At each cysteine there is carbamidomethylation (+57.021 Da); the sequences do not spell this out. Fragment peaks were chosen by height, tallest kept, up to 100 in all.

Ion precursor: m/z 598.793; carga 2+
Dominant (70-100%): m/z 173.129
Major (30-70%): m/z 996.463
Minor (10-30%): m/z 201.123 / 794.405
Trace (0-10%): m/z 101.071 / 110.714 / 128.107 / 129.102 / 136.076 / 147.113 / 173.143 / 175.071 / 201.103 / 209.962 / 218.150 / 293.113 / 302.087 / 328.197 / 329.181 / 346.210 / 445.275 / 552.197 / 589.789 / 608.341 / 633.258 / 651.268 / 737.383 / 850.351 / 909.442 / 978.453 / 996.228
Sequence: TVSDGEYVQAK
Confidence: confident
Could also be: n/a
Modified residues: none | Chemical formula: C51H81N13O20 | Monoisotopic mass: 1195.5721 Da | Share of listed intensity explained: 87% | Cleavages seen: 8 of 10 | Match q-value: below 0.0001 | Protein's organism: Liquorilactobacillus hordei | Precursor neutral mass: 1195.571 Da | Residues the ladder does not order: T1-V2, S3-D4
Marked peaks:
ion	m/z
y1	147.113
y2	218.150
y3	346.210
y4	445.275
y5	608.341
y6	737.383
y7	794.405
y9	996.463
b2	201.123
y1-H2O	129.102
y3-H2O	328.197
y3-NH3	329.181
y9-H2O	978.453
a2	173.129
parent-H2O^2	589.789
EY internal	293.113
imm. Q	101.071
imm. Y	136.076

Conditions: The sample: organism: Liquorilactobacillus hordei; strain: TMW 1.1822; material: whole culture cells; treatment: none (single culture); time: 10 hour; medium: water kefir medium. Proteolysis: trypsin. MS instrument: Q Exactive HF | fragmentation: HCD.